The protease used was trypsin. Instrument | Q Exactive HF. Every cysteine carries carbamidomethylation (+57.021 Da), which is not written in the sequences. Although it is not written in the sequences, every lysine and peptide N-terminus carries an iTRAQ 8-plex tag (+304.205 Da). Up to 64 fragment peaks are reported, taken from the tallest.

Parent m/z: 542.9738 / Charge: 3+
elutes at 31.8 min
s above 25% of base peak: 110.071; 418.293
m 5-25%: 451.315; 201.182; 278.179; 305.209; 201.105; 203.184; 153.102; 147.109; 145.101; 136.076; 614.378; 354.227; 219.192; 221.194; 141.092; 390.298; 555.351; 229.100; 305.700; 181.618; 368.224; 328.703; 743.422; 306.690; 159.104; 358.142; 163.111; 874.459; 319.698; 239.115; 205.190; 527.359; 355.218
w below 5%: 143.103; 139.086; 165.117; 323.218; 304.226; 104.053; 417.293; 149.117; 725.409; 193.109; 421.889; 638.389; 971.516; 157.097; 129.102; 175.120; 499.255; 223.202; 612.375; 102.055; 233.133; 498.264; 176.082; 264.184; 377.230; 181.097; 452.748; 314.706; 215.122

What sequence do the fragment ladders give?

The 3+ precursor ion, m/z 542.9738, has neutral mass 1625.900 Da.

y series, C-terminal residue first, counted from water plus a proton (19.018):
y1 451.315: +432.297 = K(+304.21)
y2 614.378: +163.063 = Y
y3 743.422: +129.044 = E
y4 874.459: +131.037 = M
y5 971.516: +97.057 = P
Spacing between the final y ion and MH+: 655.39 = an unassigned stretch

The b-ion series, read from the N-terminus, with a start of 1.007 (one proton):
b1 418.293: +417.286 = L/I with the terminal +304.21
b2 555.351: +137.058 = H

b 555.351 plus y 971.516 differs from the neutral mass plus two protons by 101.05 = T

The sequence assigned to this spectrum is IHTPMEYK, and its computed mass is 1625.906 Da. Note that the steps do not separate L from I.

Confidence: 0.99
Annotation: 110.07 H immonium, 418.29 b1, 451.32 y1, 278.18 b2 2+, 305.21 whole tag, 201.11 int PM-CO, 136.08 Y immonium, 614.38 y2, 390.30 a1, 555.35 b2, 229.10 int PM, 368.22 b4-H2O 2+, 328.70 b3 2+, 743.42 y3, 358.14 int PME, 874.46 y4, 319.70 b3-H2O 2+, 239.12 int HT, 527.36 a2, 104.05 M immonium, 725.41 y3-H2O, 638.39 b3-H2O, 971.52 y5, 102.06 E immonium, 498.26 b6-H2O 2+, 377.23 b4 2+